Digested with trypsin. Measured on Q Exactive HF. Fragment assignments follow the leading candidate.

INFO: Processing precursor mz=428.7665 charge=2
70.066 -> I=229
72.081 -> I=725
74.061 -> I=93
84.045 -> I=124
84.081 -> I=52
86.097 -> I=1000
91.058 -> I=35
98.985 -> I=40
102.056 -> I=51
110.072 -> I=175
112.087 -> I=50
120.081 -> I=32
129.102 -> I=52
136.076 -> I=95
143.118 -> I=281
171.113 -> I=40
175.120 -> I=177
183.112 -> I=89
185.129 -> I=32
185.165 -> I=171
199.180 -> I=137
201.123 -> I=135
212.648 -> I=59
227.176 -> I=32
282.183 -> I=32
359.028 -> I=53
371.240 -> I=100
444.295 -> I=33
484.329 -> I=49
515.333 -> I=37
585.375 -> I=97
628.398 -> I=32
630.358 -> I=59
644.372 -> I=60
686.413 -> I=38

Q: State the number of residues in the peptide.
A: Its length is 8 residues.

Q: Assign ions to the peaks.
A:
* 175.12 = y1 +R
* 371.24 = y3 +PV
* 484.33 = y4 +L
* 585.38 = y5 +T
* 686.41 = y6 +T
* 171.11 = b2 +GL
* 143.12 = a2
* 70.07 = immonium P
* 72.08 = immonium V
* 74.06 = immonium T
* 86.10 = immonium L/I
* 112.09 = immonium R-NH3

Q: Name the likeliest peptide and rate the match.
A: GLTTLPVR
Probability: 0.99

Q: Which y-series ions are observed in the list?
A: y1, y3, y4, y5 and y6.

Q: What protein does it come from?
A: homocysteine desulfhydrase (PWF71_16945, A0AAJ5VB38, Microbacterium maritypicum), residues 256 to 263 (shared; other genes: 3).

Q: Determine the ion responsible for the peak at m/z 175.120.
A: The ion observed at m/z 175.120 is y1. It represents the last residue (R), charge 1+.